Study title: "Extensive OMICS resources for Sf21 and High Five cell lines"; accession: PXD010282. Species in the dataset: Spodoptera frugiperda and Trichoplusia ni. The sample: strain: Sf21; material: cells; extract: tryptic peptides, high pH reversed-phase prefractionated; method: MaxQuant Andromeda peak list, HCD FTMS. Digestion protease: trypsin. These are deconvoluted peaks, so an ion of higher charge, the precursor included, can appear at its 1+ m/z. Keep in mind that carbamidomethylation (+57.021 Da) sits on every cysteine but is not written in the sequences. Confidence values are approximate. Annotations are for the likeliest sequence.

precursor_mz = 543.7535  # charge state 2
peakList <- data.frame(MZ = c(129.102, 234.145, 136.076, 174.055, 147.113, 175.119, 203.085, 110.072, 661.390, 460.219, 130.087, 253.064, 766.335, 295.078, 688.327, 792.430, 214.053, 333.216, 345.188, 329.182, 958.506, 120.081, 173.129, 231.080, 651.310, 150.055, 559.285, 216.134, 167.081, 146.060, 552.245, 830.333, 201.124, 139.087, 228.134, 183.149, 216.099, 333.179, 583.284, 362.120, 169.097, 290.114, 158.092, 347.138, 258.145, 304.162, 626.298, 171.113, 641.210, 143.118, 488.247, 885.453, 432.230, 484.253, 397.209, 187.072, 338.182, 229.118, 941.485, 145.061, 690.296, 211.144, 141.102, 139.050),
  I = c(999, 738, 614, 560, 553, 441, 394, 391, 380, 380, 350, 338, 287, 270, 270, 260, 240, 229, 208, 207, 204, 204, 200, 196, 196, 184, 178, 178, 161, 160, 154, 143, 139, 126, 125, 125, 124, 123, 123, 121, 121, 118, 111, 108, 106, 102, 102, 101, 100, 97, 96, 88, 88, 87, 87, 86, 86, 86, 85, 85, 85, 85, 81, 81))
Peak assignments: y1 +K 147.113, y2 +S 234.145, y3 +V 333.216, y6 +TNL 661.390, y7 +M 792.430, b2 +M(+15.99)M(+15.99) 295.078, b5 +MTN 641.210, y1-H2O 129.102, y1-NH3 130.087, y2-H2O 216.134, b2-CH4SO 231.080, b3-CH4SO 362.120, b6-CH4SO 690.296, internal TNL 329.182, internal MTN 347.138
Candidate: M(+15.99)M(+15.99)MTNLVSK 99%
Modified residues: oxidation on M1 and oxidation on M2
Chemical formula: C43H79N11O15S3
Monoisotopic mass: 1085.4919 Da
Precursor error: +0.5 ppm
Bond coverage: 6 of 8
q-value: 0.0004
Taxon: Spodoptera frugiperda
Precursor neutral mass: 1085.492 Da